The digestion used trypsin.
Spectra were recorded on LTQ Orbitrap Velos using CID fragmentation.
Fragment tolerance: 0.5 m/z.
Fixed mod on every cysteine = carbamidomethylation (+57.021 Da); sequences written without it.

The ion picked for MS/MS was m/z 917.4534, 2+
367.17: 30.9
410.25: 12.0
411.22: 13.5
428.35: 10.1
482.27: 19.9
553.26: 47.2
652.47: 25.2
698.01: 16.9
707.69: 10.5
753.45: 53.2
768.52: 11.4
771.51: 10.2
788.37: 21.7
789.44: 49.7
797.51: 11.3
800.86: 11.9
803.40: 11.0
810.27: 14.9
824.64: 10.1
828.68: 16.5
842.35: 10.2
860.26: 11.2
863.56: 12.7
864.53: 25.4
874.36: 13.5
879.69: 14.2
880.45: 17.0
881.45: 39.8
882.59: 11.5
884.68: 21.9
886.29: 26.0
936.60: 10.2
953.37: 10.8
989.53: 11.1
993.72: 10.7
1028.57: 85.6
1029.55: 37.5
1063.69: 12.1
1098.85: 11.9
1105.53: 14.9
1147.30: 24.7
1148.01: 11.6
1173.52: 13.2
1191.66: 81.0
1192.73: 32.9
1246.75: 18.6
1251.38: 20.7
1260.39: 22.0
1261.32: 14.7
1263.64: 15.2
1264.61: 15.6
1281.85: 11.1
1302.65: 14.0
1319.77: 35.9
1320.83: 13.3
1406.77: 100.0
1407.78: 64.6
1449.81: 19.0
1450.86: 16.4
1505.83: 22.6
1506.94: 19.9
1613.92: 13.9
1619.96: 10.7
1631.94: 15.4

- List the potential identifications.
  QSLVSQYFQTVADYGK, confident, 99%

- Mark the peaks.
  367.17 = y(3); 482.27 = y(4); 553.26 = y(5); 652.47 = y(6); 753.45 = y(7); 881.45 = y(8); 1028.57 = y(9); 1191.66 = y(10); 1319.77 = y(11); 1406.77 = y(12); 1505.83 = y(13); 810.27 = y(14)++; 428.35 = b(4); 1281.85 = b(11); 1302.65 = y(11)-NH3; 410.25 = b(4)-H2O; 411.22 = b(4)-NH3; 788.37 = b(7)-H2O; 789.44 = b(7)-NH3; 936.60 = b(8)-NH3; 1063.69 = b(9)-H2O; 1263.64 = b(11)-H2O; 1264.61 = b(11)-NH3; 1449.81 = b(13)-H2O; 882.59 = y(8) 13C; 1029.55 = y(9) 13C; 1192.73 = y(10) 13C; 1320.83 = y(11) 13C; 1407.78 = y(12) 13C; 1450.86 = b(13)-H2O 13C; 1506.94 = y(13) 13C